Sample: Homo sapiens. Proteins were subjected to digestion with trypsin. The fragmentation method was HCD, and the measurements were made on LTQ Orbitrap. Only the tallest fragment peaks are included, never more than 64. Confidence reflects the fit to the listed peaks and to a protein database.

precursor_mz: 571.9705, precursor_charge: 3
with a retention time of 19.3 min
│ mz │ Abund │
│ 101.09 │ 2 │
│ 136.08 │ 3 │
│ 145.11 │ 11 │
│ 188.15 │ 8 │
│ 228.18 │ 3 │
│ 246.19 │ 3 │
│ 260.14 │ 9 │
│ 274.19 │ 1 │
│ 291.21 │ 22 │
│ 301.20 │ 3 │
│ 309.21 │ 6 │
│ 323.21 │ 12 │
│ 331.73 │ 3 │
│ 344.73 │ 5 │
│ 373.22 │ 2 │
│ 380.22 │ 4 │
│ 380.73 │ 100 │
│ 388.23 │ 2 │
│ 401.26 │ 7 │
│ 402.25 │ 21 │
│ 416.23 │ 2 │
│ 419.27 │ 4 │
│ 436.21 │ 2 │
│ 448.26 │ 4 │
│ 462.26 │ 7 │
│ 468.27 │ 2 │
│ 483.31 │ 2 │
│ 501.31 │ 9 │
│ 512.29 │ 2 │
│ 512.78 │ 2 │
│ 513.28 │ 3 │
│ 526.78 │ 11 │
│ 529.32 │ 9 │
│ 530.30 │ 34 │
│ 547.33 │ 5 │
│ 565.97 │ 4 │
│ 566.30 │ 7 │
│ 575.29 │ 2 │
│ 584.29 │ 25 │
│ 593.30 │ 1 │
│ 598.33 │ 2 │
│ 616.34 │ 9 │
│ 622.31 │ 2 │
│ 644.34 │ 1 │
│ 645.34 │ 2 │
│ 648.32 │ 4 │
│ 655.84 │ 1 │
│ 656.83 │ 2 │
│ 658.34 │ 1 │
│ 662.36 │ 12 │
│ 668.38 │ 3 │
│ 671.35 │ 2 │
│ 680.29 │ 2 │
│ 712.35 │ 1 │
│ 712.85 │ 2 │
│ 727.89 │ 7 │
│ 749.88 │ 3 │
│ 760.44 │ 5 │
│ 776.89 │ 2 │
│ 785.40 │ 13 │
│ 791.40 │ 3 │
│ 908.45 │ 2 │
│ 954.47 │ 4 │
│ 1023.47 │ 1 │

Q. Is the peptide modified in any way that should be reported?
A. Yes. Modification list: an iTRAQ 4-plex tag on the N-terminus, an iTRAQ 4-plex tag on K3 and an iTRAQ 4-plex tag on K10.

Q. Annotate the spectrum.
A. 136.08 [imm Y]; 145.11 [whole tag]; 260.14 [b1]; 274.19 [y1-NH3]; 291.21 [y1]; 323.21 [b3^2+]; 373.22 [b2]; 380.73 [b4^2+]; 388.23 [internal K[iTRAQ4plex]D]; 401.26 [y2-H2O]; 402.25 [y2-NH3]; 419.27 [y2]; 462.26 [b5^2+]; 501.31 [internal LK[iTRAQ4plex]D]; 526.78 [b6^2+]; 529.32 [y3-H2O]; 530.30 [y3-NH3]; 547.33 [y3]; 565.97 [p-H2O^3+]; 566.30 [p-NH3^3+]; 575.29 [b7-H2O^2+]; 584.29 [b7^2+]; 645.34 [y4-NH3]; 648.32 [b8^2+]; 662.36 [y4]; 671.35 [y8^2+]; 712.35 [b9^2+]; 712.85 [b9^2+ isotope]; 727.89 [y9^2+]; 760.44 [b4]; 791.40 [y5]; 954.47 [y6]

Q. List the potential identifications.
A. [iTRAQ4plex]-DLK[iTRAQ4plex]DYEDQQK[iTRAQ4plex]
Posterior probability: 0.99
Other candidates: none close

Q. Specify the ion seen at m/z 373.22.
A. It is b2 at m/z 373.22: the first 2 residues (DL), charge 1+.